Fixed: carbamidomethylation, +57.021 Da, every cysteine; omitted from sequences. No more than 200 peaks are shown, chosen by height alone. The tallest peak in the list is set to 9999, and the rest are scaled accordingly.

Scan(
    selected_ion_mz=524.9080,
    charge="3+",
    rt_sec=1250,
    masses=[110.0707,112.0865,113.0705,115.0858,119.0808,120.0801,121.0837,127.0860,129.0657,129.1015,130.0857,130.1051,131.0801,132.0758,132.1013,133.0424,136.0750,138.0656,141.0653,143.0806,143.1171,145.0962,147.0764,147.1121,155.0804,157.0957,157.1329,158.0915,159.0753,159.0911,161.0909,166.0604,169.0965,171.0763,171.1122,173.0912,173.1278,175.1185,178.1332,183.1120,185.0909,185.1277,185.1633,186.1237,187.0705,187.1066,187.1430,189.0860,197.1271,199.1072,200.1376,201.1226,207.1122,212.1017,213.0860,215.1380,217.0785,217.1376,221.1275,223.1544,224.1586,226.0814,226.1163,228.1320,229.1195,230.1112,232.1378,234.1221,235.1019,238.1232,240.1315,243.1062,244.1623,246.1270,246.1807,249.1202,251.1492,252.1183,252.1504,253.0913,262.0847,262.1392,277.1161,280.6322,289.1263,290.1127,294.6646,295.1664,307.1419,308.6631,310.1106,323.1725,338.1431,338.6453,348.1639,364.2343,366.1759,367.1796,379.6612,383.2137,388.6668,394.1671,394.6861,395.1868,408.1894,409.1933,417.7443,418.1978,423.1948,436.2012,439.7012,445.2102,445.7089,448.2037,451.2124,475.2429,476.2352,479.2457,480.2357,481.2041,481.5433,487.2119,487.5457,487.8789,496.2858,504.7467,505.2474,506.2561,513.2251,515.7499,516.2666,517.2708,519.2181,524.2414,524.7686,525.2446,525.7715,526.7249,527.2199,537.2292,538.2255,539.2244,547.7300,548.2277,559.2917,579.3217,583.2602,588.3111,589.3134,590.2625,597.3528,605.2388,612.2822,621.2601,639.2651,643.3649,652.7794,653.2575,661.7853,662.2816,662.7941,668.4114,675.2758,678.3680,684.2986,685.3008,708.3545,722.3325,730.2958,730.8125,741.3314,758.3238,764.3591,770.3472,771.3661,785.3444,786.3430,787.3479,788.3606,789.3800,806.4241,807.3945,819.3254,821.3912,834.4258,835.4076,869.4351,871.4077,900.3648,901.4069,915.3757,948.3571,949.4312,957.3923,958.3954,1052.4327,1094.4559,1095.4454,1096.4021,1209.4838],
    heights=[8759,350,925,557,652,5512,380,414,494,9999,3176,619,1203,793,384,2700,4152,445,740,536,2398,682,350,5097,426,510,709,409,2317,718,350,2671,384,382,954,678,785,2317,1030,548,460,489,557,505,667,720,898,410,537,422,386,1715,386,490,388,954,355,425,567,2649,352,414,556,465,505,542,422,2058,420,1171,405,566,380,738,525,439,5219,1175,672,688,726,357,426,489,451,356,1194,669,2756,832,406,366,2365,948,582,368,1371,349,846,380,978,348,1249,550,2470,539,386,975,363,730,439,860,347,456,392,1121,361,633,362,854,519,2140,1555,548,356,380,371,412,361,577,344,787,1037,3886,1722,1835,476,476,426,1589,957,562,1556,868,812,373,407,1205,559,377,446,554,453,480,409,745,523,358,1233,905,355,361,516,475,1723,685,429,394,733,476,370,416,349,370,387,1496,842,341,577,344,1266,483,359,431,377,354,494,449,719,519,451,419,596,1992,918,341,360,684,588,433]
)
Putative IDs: {"LHLDHGDTFETCK": "very strong"}
Modified residues: only the fixed ones
Elemental formula: C67H101N19O23S
Error: -1.1 ppm
Backbone bonds with an ion: 12 of 12
Precursor neutral mass: 1571.702 Da
Peptide ends: one end was not made by the enzyme
Order not shown by the fragments: none
What each peak is: 110.0707 is imm(H), 120.0801 is imm(F), 121.0837 is imm(F) iso1, 129.1015 is y1-H2O, 130.0857 is y1-NH3, 130.1051 is y1-H2O iso1, 133.0424 is imm(C(cam)), 147.1121 is y1, 223.1544 is a2, 224.1586 is a2 iso1, 240.1315 is b4++, 251.1492 is b2, 252.1504 is b2 iso1, 290.1127 is y2-NH3, 307.1419 is y2, 308.6631 is b5++, 310.1106 is int(DHG), 364.2343 is b3, 366.1759 is int(HLD), 367.1796 is int(HLD) iso1, 394.6861 is b7++, 395.1868 is b7++ iso1, 408.1894 is y3, 409.1933 is y3 iso1, 423.1948 is int(LDHG), 436.2012 is b8-H2O++, 445.2102 is b8++, 445.7089 is b8++ iso1, 487.2119 is y12+++, 487.5457 is y12+++ iso1, 487.8789 is y12+++ iso2, 519.2181 is y4-H2O, 537.2292 is y4, 547.7300 is y9++, 548.2277 is y9++ iso1, 583.2602 is b10++, 605.2388 is y10++, 652.7794 is y11-H2O++, 661.7853 is y11++, 662.2816 is y11++ iso1, 684.2986 is y5, 685.3008 is y5 iso1, 770.3472 is b7-H2O, 785.3444 is y6, 786.3430 is y6 iso1, 787.3479 is y6 iso2, 788.3606 is b7, 871.4077 is b8-H2O, 900.3648 is y7, 957.3923 is y8, 958.3954 is y8 iso1, 1094.4559 is y9, 1209.4838 is y10

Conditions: Sample conditions: organism: human gut metagenome; material: feces (ex vivo cultured gut microbiota). The proteins were cleaved with trypsin. Data were collected with HCD fragmentation on Orbitrap Exploris 480.